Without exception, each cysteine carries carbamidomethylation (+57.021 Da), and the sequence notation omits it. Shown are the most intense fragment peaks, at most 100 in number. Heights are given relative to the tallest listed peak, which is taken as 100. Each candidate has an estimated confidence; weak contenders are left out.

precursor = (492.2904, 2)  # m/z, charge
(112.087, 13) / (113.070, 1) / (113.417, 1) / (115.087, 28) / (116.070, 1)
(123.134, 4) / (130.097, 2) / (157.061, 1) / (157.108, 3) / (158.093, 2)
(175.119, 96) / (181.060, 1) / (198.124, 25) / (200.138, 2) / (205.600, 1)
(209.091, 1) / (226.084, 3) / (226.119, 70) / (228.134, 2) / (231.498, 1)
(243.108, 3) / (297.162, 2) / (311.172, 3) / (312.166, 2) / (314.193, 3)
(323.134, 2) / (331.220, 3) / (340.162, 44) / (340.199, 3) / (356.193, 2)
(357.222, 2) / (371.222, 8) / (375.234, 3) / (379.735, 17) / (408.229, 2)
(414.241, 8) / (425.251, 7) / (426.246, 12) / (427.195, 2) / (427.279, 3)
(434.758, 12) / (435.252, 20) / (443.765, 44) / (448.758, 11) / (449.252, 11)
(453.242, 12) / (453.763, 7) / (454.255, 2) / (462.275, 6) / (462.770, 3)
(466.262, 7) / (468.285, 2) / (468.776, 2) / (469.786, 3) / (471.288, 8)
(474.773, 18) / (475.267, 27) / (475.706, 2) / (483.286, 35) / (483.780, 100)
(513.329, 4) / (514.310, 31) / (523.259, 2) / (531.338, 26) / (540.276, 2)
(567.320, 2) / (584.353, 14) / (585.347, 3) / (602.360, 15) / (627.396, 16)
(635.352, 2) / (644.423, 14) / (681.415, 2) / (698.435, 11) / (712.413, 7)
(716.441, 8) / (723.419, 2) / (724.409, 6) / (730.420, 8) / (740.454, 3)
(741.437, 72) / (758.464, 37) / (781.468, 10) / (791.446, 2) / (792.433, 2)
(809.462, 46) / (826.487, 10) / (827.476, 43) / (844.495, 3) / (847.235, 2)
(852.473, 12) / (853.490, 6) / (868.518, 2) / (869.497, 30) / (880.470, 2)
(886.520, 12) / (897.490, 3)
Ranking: {"PQNISLRR": "99%"}
Formula: C41H74N16O12; Calculated mass: 982.5672 Da; Source protein: tRNA-splicing endonuclease subunit Sen15 (TSEN15, Q8WW01); Taxon: Homo sapiens; Observed mass: 982.566 Da
Peak labels:
m/z 175.119: y1
m/z 331.220: y2
m/z 531.338: y4
m/z 644.423: y5
m/z 758.464: y6
m/z 379.735: y6++
m/z 886.520: y7
m/z 443.765: y7++
m/z 226.119: b2
m/z 340.162: b3
m/z 453.242: b4
m/z 540.276: b5
m/z 809.462: b7
m/z 157.108: y1-H2O
m/z 158.093: y1-NH3
m/z 314.193: y2-NH3
m/z 427.279: y3-NH3
m/z 513.329: y4-H2O
m/z 514.310: y4-NH3
m/z 627.396: y5-NH3
m/z 740.454: y6-H2O
m/z 741.437: y6-NH3
m/z 371.222: y6-NH3++
m/z 868.518: y7-H2O
m/z 869.497: y7-NH3
m/z 434.758: y7-H2O++
m/z 435.252: y7-NH3++
m/z 209.091: b2-NH3
m/z 323.134: b3-NH3
m/z 635.352: b6-H2O
m/z 791.446: b7-H2O
m/z 792.433: b7-NH3
m/z 198.124: a2
m/z 312.166: a3
m/z 425.251: a4
m/z 781.468: a7
m/z 483.286: precursor-H2O++
m/z 483.780: precursor-NH3++
m/z 200.138: NI-CO internal
m/z 228.134: NI internal
m/z 243.108: QN internal
m/z 356.193: QNI internal
m/z 357.222: SLR internal
m/z 112.087: immonium R-NH3

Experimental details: Source species: Homo sapiens. Fragmentation by HCD.